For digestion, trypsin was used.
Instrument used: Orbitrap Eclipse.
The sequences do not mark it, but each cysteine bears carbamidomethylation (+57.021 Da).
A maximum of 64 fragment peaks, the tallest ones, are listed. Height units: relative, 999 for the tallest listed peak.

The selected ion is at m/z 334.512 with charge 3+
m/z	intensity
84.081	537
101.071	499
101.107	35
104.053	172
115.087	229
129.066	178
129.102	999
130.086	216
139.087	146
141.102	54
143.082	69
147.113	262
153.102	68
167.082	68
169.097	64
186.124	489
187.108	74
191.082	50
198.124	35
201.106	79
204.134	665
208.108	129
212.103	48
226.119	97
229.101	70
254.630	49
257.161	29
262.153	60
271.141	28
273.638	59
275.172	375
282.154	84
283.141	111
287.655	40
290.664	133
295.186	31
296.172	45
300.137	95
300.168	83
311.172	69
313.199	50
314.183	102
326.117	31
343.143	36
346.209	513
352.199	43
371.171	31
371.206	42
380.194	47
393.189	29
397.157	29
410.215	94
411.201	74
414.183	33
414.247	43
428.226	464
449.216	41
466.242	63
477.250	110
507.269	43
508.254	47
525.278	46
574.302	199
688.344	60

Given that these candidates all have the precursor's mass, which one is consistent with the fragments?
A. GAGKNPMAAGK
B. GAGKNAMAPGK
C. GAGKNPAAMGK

Answer: A
Counting the matched b and y ions gives 12 for A, 8 for B and 10 for C.

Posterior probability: 0.99
What each peak is:
Imm-K-NH3	84.08
a2	101.07
Imm-K	101.11
Imm-M	104.05
int. AA-CO	115.09
b2	129.07
y1-H2O	129.10
y1-NH3	130.09
int. AA	143.08
y1	147.11
y2-H2O	186.12
y2-NH3	187.11
int. PM-CO	201.11
y2	204.13
int. NP	212.10
int. PM	229.10
b6-NH3²⁺	254.63
y3-H2O	257.16
y3	275.17
y6²⁺	287.66
b4-H2O	296.17
int. PMA	300.14
int. GKN	300.17
b4	314.18
int. NPM	343.14
y4	346.21
int. AGKN	371.21
b5-H2O	410.22
b5-NH3	411.20
int. NPMA	414.18
b5	428.23
y5	477.25
b6-H2O	507.27
b6-NH3	508.25
b6	525.28
y6	574.30
y7	688.34